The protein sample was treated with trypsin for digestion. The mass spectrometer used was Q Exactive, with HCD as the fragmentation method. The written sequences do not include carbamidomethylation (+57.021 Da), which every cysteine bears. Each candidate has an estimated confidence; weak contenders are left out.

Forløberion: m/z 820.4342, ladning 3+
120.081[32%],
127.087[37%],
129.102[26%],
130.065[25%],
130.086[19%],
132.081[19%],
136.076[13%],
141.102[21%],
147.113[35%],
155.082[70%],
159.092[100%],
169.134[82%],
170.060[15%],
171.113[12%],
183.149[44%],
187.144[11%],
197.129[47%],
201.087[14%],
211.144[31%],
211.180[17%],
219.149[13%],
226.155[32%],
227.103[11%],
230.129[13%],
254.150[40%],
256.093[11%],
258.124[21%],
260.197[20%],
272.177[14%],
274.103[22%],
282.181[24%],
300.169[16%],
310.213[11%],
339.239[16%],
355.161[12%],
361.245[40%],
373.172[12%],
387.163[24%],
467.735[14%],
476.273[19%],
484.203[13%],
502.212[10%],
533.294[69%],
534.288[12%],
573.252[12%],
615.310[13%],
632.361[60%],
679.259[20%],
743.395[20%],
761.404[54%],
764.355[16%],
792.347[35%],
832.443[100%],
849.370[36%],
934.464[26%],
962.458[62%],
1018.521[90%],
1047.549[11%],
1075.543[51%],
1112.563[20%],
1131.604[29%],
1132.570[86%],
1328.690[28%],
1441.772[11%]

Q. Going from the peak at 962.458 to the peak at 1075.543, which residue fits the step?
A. The two peaks differ by 113.085; this matches leucine or isoleucine (L/I), residue mass 113.084.

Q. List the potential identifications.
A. {"GPEEEHLGLLGPVIWAEVGDTIK": "99%"}

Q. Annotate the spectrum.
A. y8+ = 832.443 | immonium W = 159.092 | y9+ = 1018.521 | b11+ = 1132.570 | internal PV-CO = 169.134 | b2+ = 155.082 | y5+ = 533.294 | b9+ = 962.458 | y6+ = 632.361 | y7+ = 761.404 | b10+ = 1075.543 | internal PV = 197.129 | internal GPV = 254.150 | y3+ = 361.245 | a2+ = 127.087 | b8+ = 849.370 | y1+ = 147.113 | b7+ = 792.347 | y10+ = 1131.604 | b13+ = 1328.690 | y1-H2O+ = 129.102 | a9+ = 934.464 | internal GDT = 274.103 | internal WA = 258.124 | y2+ = 260.197 | y7-H2O+ = 743.395 | y4+ = 476.273 | y1-NH3+ = 130.086 | internal IW = 300.169 | a7+ = 764.355 | internal AE = 201.087 | internal IW-CO = 272.177 | y4-NH3++ = 230.129 | b12++ = 615.310 | internal VGDT = 373.172 | internal LG = 171.113 | b14+ = 1441.772 | internal PVI = 310.213 | internal GDT-H2O = 256.093 | internal PE = 227.103 | a10+ = 1047.549

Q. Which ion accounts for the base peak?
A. m/z 832.443, ion y8+, the last 8 residues (AEVGDTIK), charge 1+.